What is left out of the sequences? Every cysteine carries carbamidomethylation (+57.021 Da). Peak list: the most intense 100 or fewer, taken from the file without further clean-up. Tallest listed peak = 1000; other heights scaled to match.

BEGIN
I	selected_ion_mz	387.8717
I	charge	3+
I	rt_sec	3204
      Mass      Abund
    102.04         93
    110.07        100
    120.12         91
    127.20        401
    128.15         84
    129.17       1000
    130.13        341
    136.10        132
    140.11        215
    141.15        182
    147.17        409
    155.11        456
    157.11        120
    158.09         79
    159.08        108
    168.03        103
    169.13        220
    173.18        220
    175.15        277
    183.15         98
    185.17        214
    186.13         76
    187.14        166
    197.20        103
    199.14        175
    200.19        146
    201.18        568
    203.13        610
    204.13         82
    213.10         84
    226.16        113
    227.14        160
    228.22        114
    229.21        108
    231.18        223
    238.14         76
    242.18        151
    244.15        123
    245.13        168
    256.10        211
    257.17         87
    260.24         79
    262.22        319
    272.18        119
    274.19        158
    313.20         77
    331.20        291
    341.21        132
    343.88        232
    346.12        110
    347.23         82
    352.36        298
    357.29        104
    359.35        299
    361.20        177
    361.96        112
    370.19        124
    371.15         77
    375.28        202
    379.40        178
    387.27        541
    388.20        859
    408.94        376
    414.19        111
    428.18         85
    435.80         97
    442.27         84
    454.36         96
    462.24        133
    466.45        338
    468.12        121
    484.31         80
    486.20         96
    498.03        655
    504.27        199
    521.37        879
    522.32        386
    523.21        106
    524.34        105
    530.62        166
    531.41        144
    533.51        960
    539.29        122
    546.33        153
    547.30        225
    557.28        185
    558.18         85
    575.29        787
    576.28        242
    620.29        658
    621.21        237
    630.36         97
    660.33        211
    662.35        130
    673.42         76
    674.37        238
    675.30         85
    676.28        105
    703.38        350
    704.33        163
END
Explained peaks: 147.17 [y1] | 262.22 [y2] | 375.28 [y3] | 504.27 [y4] | 575.29 [y5] | 703.38 [y6] | 352.36 [y6²⁺] | 408.94 [y7²⁺] | 466.45 [y8²⁺] | 231.18 [b2] | 346.12 [b3] | 129.17 [y1-H2O] | 203.13 [a2] | 576.28 [y5 iso1] | 704.33 [y6 iso1]
Best hit: TEDLKAEIDK
Probability correct: 99%
Mods: none
Molecular formula: C49H84N12O20
Precursor mass error: +0.7 ppm
Bond coverage: 8 of 9
Order not fixed by the main ion series: T1-E2

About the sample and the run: Material from Mus musculus was analysed. Protein digestion was performed with trypsin. Which fragmentation method? HCD. Fragment masses are of low resolution, good to about 0.5 m/z.